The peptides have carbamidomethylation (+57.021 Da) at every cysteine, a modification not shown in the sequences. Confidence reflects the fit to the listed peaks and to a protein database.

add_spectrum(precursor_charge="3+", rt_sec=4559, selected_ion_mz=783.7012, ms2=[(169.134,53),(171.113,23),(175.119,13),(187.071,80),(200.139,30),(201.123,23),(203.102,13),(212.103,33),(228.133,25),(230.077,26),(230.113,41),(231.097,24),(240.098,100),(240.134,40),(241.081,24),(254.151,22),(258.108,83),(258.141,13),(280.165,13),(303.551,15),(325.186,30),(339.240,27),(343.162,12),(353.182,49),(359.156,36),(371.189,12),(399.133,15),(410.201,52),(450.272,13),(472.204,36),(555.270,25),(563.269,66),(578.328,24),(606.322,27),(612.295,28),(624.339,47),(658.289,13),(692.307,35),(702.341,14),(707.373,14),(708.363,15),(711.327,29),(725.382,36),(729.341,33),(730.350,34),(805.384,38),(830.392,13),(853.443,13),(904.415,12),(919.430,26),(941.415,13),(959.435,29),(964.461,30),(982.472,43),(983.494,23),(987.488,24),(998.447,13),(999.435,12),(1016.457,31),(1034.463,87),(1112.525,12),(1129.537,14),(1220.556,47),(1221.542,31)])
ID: EQLGPVTQEFWDNLEKETEG
Assignment confidence: high, 99%
Alternative assignments: n/a
Elemental formula: C103H153N25O38
Theoretical neutral mass: 2348.0808 Da
Precursor mass error: +0.4 ppm
Bond coverage: 12 of 19
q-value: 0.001
Species: Homo sapiens
Observed mass: 2348.082 Da
Peptide ends: one end was not made by the enzyme
Matched peaks:
171.113	internal-LG
187.071	y2-H2O
200.139	internal-NL-CO
201.123	internal-VT
203.102	internal-ET-CO
228.133	internal-NL
230.077	internal-DN
230.113	a2
231.097	internal-ET
240.098	b2-H2O
241.081	b2-NH3
254.151	internal-GPV
258.108	b2
343.162	internal-DNL
353.182	b3-H2O
359.156	internal-TQE
371.189	b3
410.201	b4-H2O
472.204	internal-DNLE
563.269	y5
606.322	b6-H2O
624.339	b6
692.307	y6
702.341	internal-PVTQEF
707.373	b7-H2O
708.363	b7-NH3
725.382	b7
805.384	y7
853.443	b8
904.415	y15-NH3²⁺
919.430	y8
964.461	b9-H2O
982.472	b9
1016.457	y9-H2O
1034.463	y9
1112.525	b10-NH3
1129.537	b10
1220.556	y10

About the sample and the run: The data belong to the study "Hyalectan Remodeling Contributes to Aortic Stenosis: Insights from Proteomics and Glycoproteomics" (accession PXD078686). The sample was obtained from Homo sapiens. Sample conditions: material: aortic valve leaflet; extract: 4 M guanidine hydrochloride extract (core matrisome), deglycosylated. Proteins were digested with trypsin. Instrument: Q Exactive HF; fragmentation: HCD.